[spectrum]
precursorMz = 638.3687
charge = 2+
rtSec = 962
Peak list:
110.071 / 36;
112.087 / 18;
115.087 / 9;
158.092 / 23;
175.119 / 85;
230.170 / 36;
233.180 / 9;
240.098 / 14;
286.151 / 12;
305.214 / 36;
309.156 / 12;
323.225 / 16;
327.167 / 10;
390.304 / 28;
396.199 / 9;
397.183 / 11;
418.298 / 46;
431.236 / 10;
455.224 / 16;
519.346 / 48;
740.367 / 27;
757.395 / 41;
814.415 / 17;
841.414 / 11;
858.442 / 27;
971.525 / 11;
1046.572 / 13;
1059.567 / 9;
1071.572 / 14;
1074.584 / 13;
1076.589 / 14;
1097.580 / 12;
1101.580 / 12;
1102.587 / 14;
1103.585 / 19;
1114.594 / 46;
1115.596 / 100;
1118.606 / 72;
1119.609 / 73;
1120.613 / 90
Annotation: 175.119 [y(1)], 431.236 [y(3)], 757.395 [y(6)], 858.442 [y(7)], 418.298 [b(1)], 519.346 [b(2)], 158.092 [y(1)-NH3], 286.151 [y(2)-NH3], 740.367 [y(6)-NH3], 841.414 [y(7)-NH3], 390.304 [a(1)], 309.156 [int PTQ-H2O], 327.167 [int PTQ], 455.224 [int PTQQ], 112.087 [immonium R-NH3], 305.214 [whole tag]
Top candidate: (tmtpro)-ITPTQQQR
Match confidence: firm, 99%
Mods: a TMTpro tag on the N-terminus
Elemental formula: C48[13C]7H95N15[15N]2O17
Monoisotopic mass: 1274.7267 Da
Share of listed intensity explained: 40%
Cleavages seen: 4 of 7
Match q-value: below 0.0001
Source protein: Toll-interacting protein (TOLLIP, Q9H0E2)
Taxon: Homo sapiens

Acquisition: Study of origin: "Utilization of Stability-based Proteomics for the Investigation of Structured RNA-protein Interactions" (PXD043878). Sample from Homo sapiens. LNCaP nuclear lysates treated with RNA ligands; SPROX, TPP or triple helix pulldown; iFASP digestion, TMT 16-plex labelling, offline C18 cleanup; LC-MS/MS on Orbitrap Exploris 480. Cleaved with trypsin. Fragmentation was carried out by HCD, with Orbitrap Exploris 480 as the instrument.